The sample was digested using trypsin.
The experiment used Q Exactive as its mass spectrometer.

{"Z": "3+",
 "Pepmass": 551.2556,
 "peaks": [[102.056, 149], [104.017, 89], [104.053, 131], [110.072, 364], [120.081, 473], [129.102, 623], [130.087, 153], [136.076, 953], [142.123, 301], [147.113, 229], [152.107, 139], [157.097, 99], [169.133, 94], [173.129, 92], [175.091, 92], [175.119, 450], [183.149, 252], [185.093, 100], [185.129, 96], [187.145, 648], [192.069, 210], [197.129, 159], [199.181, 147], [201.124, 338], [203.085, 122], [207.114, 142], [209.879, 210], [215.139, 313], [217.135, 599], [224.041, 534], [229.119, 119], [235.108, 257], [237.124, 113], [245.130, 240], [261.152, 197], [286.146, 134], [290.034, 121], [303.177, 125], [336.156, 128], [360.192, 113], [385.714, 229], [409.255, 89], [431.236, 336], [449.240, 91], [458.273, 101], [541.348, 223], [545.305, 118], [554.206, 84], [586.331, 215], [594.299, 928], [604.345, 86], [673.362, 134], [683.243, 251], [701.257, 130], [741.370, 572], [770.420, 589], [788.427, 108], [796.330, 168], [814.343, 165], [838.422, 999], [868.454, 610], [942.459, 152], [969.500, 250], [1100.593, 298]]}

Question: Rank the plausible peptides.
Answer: EM(+15.99)GHTELPFYQQR
Assignment confidence: 0.98
Other contenders: none in contention

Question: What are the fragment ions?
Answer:
102.056,a1
104.053,immonium M
110.072,immonium H
120.081,immonium F
136.076,immonium Y
175.119,y1
303.177,y2
431.236,y3
554.206,b5-H2O
594.299,y4
683.243,b6-H2O
701.257,b6
741.370,y5
796.330,b7-H2O
814.343,b7
838.422,y6

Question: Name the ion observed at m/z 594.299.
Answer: It is y4 at m/z 594.299: the last 4 residues (YQQR), charge 1+.